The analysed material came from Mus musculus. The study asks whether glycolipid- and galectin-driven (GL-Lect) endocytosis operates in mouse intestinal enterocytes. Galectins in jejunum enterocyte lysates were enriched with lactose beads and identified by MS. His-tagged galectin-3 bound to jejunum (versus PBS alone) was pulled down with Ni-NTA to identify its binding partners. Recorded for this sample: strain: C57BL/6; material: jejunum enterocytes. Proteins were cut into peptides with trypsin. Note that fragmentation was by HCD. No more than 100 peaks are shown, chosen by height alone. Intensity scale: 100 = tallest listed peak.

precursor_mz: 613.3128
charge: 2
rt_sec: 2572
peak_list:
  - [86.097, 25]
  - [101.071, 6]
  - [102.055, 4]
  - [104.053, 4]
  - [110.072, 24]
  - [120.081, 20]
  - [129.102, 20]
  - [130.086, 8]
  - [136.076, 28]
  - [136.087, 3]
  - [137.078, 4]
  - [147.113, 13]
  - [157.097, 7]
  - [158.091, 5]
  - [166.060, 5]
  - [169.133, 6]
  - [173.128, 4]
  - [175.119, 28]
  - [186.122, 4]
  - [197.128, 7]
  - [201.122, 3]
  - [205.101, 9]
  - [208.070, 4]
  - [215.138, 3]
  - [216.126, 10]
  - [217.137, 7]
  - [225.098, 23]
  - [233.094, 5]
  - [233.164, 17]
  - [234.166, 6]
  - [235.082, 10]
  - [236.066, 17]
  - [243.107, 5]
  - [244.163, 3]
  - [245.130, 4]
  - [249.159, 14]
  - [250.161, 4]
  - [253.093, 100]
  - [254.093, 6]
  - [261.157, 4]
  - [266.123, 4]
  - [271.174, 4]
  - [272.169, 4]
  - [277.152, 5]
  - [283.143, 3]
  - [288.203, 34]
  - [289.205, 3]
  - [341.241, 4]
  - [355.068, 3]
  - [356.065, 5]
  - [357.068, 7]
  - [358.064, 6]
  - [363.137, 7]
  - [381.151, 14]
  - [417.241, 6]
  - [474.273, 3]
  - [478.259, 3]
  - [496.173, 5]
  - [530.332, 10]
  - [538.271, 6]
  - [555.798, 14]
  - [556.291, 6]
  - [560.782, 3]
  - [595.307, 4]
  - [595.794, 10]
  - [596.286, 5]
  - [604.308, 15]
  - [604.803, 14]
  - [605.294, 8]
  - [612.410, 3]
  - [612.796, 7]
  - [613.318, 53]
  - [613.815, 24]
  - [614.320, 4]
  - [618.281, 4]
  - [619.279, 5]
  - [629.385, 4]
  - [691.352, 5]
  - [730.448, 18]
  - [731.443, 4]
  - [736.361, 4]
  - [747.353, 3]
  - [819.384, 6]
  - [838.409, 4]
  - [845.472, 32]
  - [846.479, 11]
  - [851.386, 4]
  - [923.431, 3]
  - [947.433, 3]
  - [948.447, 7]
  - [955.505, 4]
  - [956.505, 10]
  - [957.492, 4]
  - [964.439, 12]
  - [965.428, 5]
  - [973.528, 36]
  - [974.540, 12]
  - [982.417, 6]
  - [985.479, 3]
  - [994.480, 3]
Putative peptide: DHQDTVLEIR (very strong)
Mods: none | Formula: C51H84N16O19 | Intensity explained: 48% | Protein match: Unconventional myosin-VIIb (Myo7b, Q99MZ6) | Precursor neutral mass: 1224.611 Da | Order not shown by the fragments: T5-V6
Fragment assignments: 86.097 = Imm-L/I, 101.071 = Imm-Q, 102.055 = Imm-E, 110.072 = Imm-H, 158.091 = y1-NH3, 173.128 = internal TV-CO, 175.119 = y1, 201.122 = internal TV, 225.098 = a2, 235.082 = b2-H2O, 253.093 = b2, 254.093 = b2 isotope, 266.123 = internal HQ, 271.174 = y2-NH3, 288.203 = y2, 289.205 = y2 isotope, 363.137 = b3-H2O, 381.151 = b3, 417.241 = y3, 478.259 = y8-H2O^2+, 496.173 = b4, 530.332 = y4, 555.798 = y9^2+, 604.308 = p-H2O^2+, 730.448 = y6, 845.472 = y7, 846.479 = y7 isotope, 956.505 = y8-NH3, 973.528 = y8, 974.540 = y8 isotope